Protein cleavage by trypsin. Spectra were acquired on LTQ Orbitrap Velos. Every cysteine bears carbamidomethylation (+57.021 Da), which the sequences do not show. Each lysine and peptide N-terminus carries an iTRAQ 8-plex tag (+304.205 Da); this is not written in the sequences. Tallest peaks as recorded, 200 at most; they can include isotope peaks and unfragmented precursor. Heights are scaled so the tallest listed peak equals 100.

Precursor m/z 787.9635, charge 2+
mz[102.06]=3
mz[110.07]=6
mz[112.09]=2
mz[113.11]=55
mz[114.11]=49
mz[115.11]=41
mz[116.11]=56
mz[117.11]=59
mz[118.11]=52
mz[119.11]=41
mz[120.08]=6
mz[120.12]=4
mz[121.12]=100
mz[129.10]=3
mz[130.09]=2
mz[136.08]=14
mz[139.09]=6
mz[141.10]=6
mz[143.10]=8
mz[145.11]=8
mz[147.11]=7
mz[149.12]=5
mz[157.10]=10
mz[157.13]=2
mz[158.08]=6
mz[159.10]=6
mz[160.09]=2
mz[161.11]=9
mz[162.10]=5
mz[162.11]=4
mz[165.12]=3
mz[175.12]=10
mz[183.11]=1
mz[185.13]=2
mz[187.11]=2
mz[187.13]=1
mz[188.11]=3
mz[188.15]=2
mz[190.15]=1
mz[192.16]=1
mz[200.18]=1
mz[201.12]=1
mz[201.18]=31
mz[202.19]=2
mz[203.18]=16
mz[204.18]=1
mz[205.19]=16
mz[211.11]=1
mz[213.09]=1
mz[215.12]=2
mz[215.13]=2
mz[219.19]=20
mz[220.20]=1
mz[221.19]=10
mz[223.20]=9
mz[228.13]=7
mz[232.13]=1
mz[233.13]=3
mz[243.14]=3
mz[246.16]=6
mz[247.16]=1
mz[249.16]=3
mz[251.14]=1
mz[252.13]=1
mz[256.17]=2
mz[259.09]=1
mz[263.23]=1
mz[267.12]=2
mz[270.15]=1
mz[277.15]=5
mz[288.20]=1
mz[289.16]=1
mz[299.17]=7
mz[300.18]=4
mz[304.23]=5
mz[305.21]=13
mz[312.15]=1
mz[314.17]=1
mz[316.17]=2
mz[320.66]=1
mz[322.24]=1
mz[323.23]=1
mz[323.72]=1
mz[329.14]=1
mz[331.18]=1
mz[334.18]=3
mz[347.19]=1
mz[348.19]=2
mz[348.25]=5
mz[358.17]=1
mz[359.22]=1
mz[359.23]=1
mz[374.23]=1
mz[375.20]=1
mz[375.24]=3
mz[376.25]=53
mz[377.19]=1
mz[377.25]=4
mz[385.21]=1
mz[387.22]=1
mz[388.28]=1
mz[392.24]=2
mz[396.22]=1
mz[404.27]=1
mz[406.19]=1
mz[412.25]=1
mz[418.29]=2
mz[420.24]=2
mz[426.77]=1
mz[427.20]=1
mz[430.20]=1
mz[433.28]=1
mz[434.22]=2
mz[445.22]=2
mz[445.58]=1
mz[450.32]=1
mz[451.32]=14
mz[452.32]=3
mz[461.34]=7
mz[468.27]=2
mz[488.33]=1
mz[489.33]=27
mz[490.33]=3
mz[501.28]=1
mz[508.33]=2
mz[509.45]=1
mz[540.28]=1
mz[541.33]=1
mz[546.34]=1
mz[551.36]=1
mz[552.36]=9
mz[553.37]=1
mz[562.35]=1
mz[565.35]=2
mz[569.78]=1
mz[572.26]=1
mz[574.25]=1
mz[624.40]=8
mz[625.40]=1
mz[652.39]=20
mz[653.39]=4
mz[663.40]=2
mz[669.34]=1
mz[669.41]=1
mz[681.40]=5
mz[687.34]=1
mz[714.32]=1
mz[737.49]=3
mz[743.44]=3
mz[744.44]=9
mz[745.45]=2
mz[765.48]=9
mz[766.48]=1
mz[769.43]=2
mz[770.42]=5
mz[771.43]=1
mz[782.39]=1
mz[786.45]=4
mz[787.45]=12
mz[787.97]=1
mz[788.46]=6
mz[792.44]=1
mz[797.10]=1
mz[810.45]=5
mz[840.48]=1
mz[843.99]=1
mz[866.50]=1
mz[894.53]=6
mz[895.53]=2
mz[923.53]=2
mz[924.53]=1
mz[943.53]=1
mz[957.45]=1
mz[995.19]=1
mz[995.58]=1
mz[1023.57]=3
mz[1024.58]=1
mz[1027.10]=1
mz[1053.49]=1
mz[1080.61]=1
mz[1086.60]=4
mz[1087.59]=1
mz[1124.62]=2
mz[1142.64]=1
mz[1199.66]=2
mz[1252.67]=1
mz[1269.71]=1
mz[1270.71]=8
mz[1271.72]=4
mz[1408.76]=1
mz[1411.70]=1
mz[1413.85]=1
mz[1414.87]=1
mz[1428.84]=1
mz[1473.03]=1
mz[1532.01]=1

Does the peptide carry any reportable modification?
No reportable modification.

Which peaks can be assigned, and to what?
{"121.12": "tag reporter", "117.11": "tag reporter", "116.11": "tag reporter", "113.11": "tag reporter", "376.25": "b1", "118.11": "tag reporter", "114.11": "tag reporter", "119.11": "tag reporter", "115.11": "tag reporter", "489.33": "b2", "652.39": "b3", "451.32": "y1", "136.08": "imm(Y)", "305.21": "intact tag", "552.36": "y2", "765.48": "b4", "624.40": "a3", "461.34": "a2", "894.53": "b5", "348.25": "a1", "681.40": "y3", "810.45": "y4", "653.39": "b3 M+1", "377.25": "b1 M+1", "1086.60": "y6", "120.12": "tag reporter", "490.33": "b2 M+1", "102.06": "imm(E)", "737.49": "a4", "452.32": "y1 M+1", "1023.57": "b6", "923.53": "y5", "895.53": "b5 M+1", "1199.66": "y7", "1124.62": "b7", "663.40": "y3-H2O", "766.48": "b4 M+1", "787.97": "precursor^2", "625.40": "a3 M+1", "792.44": "y4-H2O", "1087.59": "y6 M+1", "553.37": "y2 M+1", "1024.58": "b6 M+1", "924.53": "y5 M+1"}

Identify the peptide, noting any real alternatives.
ALYLEETK
Match probability: 99%

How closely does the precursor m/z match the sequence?
Computed m/z 787.9661, giving -3.3 ppm error.

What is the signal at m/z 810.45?
m/z: 810.45 | Ion: y4 | Description: the last 4 residues (EETK), charge 1+

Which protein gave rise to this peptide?
Translation initiation factor beta propellor-like domain-containing protein (PTTT1_LOCUS53454, A0A8J9X8R0), residues 154 to 161.

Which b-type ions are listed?
b1, b2, b3, b4, b5, b6 and b7.